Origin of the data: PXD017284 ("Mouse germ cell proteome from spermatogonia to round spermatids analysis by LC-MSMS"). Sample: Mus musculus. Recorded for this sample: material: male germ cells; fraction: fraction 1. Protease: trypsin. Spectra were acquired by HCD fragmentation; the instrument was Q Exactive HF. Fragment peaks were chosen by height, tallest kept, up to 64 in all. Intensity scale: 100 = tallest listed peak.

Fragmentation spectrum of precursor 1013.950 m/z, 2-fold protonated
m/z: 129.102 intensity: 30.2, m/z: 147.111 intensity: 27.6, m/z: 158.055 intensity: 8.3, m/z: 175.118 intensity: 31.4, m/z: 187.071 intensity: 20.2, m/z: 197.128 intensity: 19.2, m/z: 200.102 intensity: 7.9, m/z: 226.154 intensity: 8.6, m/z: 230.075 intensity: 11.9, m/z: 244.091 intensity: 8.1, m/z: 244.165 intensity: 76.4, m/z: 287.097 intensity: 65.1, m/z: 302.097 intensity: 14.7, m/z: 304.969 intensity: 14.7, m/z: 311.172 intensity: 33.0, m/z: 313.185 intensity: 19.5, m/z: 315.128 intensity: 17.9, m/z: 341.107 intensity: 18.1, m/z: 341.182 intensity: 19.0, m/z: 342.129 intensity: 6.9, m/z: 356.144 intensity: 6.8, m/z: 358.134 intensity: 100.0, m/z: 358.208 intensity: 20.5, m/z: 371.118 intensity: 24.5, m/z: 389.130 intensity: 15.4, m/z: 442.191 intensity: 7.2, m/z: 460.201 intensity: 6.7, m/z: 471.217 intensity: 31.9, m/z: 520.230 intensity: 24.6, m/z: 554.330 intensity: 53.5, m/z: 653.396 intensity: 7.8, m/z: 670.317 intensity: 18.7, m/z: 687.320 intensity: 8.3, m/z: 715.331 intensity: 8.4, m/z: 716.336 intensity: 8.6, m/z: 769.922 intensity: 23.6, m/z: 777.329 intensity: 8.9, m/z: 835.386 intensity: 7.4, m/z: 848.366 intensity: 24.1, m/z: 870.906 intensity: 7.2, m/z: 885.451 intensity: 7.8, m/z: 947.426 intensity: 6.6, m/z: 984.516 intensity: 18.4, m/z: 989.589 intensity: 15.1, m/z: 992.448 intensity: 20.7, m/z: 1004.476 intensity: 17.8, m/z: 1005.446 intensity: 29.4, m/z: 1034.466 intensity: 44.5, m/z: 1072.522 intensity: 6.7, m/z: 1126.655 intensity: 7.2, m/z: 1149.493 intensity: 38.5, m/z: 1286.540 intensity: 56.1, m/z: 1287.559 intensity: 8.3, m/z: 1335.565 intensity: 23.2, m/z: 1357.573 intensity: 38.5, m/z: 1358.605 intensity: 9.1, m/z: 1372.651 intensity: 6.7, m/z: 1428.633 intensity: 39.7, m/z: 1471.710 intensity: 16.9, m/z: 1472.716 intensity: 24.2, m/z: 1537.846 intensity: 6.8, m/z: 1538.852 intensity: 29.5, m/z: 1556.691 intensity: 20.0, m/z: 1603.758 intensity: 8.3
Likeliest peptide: [Carbamyl]-NEAIQAAHDSVAQEGQC[Carbamidomethyl]R - 0.90
Mods: carbamylation on the N-terminus and carbamidomethylation on C17 | Bond coverage: 14 of 17 | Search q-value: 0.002 | From protein: Ubiquitin carboxyl-terminal hydrolase isozyme L1 (Uchl1, Q9R0P9) | Measured neutral mass: 2025.885 Da
Marked peaks:
ion	m/z
b1	158.055
y1	175.118
internal EG	187.071
internal QA	200.102
b2	287.097
internal AIQ	313.185
internal QEG	315.128
b3-NH3	341.107
b3	358.134
b4	471.217
y4	520.230
b6	670.317
y6	777.329
y15++	835.386
y7	848.366
y16++	870.906
y8	947.426
precursor-NH3++	1005.446
y9	1034.466
y10	1149.493
y11	1286.540
y12	1357.573
y13	1428.633
y14	1556.691